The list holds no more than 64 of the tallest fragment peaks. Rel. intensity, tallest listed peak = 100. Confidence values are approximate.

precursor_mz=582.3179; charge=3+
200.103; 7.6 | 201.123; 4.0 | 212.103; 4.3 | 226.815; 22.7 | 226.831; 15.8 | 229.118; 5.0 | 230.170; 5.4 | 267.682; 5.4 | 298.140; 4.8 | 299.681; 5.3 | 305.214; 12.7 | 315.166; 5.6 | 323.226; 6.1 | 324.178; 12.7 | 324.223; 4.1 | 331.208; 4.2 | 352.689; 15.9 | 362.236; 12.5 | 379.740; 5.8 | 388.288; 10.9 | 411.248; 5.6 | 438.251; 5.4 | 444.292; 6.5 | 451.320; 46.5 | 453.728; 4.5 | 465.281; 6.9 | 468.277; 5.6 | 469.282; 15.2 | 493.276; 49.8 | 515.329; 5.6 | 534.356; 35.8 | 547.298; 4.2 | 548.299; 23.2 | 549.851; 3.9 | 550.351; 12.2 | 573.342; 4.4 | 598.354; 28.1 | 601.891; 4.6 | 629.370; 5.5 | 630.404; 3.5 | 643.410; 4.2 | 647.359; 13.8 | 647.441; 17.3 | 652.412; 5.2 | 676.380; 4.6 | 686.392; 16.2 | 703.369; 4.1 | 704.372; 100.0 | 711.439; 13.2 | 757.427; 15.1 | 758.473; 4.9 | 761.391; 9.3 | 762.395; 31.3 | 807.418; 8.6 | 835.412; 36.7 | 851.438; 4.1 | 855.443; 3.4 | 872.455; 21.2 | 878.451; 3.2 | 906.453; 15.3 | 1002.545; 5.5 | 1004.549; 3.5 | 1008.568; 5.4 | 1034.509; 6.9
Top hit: [+304.2071]-GMPGGMAQLM[+15.9949]K[+304.2071] [99%]
Molecular formula: C62[13C]14H131N15[15N]4O20S3
Mass error: -0.7 ppm
From protein: Nucleoid-associated protein Bd3732 (Bd3732, Q6MH31)
Residues: 3-13
Peaks accounted for: {"704.372": "b_5", "493.276": "b_2", "451.320": "y_1", "835.412": "b_6", "534.356": "y_2-CH4SO", "598.354": "y_2", "647.441": "y_3-CH4SO", "906.453": "b_7", "711.439": "y_3", "305.214": "cleaved tag", "362.236": "b_1", "807.418": "a_6", "200.103": "internal-AQ", "465.281": "a_2", "1034.509": "b_8", "267.682": "y_2-CH4SO++", "299.681": "y_2++", "676.380": "a_5", "212.103": "internal-PGG", "878.451": "a_7"}
Probably co-isolated: [+304.2071]-DAGVDIDAGNALVGR, 3+, precursor 582.98. Ions: y_3 331.208, y_4 444.292, y_5 515.329, b_3 548.299, y_6 629.370, y_7 686.392, y_8 757.427, b_5 762.395, y_9 872.455

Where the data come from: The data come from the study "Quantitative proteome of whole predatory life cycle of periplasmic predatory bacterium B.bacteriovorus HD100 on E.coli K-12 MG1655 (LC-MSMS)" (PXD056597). Biological source: Bdellovibrio bacteriovorus HD100. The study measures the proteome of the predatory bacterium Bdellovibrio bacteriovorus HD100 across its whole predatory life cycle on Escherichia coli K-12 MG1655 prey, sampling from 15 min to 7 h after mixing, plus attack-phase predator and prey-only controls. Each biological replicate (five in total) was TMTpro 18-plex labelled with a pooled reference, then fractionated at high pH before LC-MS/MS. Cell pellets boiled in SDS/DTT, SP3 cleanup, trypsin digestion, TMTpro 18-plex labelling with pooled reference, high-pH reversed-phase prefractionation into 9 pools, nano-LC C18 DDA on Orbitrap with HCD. Peptides were produced with trypsin as the protease. The peptides were measured on Orbitrap Fusion Lumos.